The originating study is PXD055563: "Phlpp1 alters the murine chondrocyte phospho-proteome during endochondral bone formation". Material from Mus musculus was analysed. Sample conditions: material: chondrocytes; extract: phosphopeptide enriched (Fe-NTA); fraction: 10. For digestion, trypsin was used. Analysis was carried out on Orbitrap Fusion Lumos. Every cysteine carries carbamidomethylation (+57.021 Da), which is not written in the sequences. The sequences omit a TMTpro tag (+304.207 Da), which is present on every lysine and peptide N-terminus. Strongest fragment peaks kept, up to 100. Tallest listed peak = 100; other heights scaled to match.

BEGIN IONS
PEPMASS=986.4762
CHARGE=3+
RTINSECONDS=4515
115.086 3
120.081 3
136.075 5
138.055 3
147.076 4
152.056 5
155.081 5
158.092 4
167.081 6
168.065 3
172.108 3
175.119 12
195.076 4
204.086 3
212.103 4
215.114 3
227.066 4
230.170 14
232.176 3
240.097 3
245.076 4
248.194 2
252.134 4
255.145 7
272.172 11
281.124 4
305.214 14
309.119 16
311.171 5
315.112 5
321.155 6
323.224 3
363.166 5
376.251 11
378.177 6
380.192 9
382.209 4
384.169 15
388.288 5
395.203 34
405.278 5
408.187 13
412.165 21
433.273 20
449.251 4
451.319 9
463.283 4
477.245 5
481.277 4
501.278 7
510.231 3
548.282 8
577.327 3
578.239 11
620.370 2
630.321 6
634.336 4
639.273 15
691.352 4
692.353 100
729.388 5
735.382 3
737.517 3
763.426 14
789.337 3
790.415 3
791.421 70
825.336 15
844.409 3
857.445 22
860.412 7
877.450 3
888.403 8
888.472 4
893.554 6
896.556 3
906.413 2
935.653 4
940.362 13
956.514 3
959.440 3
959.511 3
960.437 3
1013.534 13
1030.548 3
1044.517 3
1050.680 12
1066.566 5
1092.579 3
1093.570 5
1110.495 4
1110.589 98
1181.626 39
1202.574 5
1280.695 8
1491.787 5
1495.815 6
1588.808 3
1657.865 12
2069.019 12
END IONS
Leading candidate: ASNDVPPGCPS[+79.9663]PNVAPGVGAVEQTPR
Est. probability: 99%
Other candidates: n/a
PTMs: phosphorylation on S11; Theoretical neutral mass: 2956.4075 Da; Bond coverage: 19 of 25; Source protein: Cyclin-dependent kinase inhibitor 1C (Cdkn1c, P49919); Residues whose order the peaks leave open: P7-C9, P10-S11, P12-N13, G19-A20, Q23-T24
Interpreted peaks: [(155.081, "int. PG"), (158.092, "y1-NH3"), (175.119, "y1"), (212.103, "int. PN"), (252.134, "int. PPG"), (255.145, "y2-NH3"), (272.172, "y2"), (305.214, "tag ion"), (311.171, "int. PNV"), (315.112, "int. PGC"), (376.251, "b1"), (382.209, "int. PNVA"), (412.165, "int. PPGC"), (463.283, "b2"), (481.277, "int. PGVGAV"), (501.278, "y4"), (577.327, "b3"), (630.321, "y5"), (692.353, "b4"), (729.388, "y6"), (763.426, "a5"), (791.421, "b5"), (857.445, "y8"), (888.472, "b6"), (956.514, "y9"), (1013.534, "y10"), (1092.579, "y11-H2O"), (1093.570, "y11-NH3"), (1110.589, "y11"), (1181.626, "y12"), (1202.574, "b9"), (1280.695, "y13"), (1491.787, "y15"), (1657.865, "y17-H3PO4"), (2069.019, "y21-H3PO4")]